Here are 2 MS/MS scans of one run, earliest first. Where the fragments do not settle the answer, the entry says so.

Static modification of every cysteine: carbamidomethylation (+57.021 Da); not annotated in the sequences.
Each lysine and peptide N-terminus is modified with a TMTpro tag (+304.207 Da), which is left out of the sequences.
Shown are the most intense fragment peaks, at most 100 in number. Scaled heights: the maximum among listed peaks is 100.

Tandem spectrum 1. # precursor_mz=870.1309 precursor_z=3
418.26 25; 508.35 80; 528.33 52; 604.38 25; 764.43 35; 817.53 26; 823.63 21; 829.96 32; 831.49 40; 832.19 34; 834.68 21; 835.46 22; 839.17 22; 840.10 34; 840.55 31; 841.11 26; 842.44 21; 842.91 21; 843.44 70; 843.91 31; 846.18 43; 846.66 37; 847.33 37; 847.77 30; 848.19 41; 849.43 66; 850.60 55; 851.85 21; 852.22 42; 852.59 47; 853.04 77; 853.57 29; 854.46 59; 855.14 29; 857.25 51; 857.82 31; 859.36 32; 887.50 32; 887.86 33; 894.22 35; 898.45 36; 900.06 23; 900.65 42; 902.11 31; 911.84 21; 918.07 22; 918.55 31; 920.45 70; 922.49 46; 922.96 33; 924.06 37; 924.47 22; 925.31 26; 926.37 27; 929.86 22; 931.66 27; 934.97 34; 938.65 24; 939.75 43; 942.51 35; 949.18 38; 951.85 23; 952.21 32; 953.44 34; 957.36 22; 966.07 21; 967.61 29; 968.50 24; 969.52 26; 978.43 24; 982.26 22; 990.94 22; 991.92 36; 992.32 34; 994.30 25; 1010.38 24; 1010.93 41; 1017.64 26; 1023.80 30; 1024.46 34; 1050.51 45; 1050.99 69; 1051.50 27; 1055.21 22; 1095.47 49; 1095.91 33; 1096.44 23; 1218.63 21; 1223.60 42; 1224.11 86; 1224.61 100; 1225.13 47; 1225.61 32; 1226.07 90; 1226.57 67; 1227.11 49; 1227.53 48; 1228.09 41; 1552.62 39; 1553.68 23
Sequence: no confident match

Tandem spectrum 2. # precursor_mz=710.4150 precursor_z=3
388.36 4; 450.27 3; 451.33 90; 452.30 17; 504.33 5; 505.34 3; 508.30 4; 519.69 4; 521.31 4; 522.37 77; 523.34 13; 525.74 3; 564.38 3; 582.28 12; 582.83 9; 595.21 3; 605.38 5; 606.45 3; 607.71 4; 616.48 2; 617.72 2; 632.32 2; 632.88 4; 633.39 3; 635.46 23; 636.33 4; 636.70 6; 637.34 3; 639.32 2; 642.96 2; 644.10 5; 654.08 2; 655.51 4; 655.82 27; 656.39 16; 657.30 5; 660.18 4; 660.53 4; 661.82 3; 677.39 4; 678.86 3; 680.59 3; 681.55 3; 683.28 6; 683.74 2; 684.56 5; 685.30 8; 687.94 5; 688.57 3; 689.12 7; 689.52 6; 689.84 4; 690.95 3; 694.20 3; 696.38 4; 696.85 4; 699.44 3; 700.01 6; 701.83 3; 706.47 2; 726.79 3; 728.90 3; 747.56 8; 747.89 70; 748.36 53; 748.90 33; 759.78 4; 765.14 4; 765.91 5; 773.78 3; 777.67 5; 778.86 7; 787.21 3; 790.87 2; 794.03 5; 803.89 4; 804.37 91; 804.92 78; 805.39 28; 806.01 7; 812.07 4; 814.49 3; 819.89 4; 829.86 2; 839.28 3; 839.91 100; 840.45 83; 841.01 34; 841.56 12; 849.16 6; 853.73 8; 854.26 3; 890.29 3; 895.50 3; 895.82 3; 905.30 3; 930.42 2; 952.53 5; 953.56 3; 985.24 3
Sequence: TAMNVNDLFLAIAK (85%)
Explained intensity: 45%
Cleavages seen: 6 of 13
Protein match: small monomeric GTPase (RAB5B, G7N7A8)
Fragment ions:
451.33	y1+
452.30	y1+ M+1
522.37	y2+
523.34	y2+ M+1
582.28	b8++
635.46	y3+
636.33	y3+ M+1
655.82	b9++
706.47	y4+
747.89	b11++
804.37	b12++
839.91	b13++

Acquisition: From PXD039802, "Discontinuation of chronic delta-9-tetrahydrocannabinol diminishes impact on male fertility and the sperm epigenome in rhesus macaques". The sample was prepared from Macaca mulatta. Conditions of this sample: run type: fraction series; material: seminal fluid; mixed conditions: pre-THC, moderate THC, heavy THC and post-discontinuation samples plus pooled reference. Enzyme: trypsin. These spectra were measured on Orbitrap Fusion. The fragment scans are low resolution (about ±0.5 m/z).